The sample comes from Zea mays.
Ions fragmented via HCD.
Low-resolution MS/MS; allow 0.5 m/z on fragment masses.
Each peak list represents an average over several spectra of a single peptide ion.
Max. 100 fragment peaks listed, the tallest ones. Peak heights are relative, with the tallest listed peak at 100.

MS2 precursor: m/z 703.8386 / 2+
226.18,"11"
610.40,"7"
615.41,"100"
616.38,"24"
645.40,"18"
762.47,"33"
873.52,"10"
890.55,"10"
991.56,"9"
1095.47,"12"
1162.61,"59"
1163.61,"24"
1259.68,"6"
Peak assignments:
mz,ion
615.41,y_6
762.47,y_7 +F
890.55,y_8 +Q
991.56,y_9 +T
1162.61,y_12 +GGG
1259.68,y_13 +P
645.40,b_7
873.52,y_8-NH3
616.38,y_6 M+1
1163.61,y_12 M+1
Best hit: FPGGGTQFPQGADK
P(correct): 90%
Monoisotopic mass: 1405.6626 Da
Intensity explained: 91%
Bonds covered: 6 of 13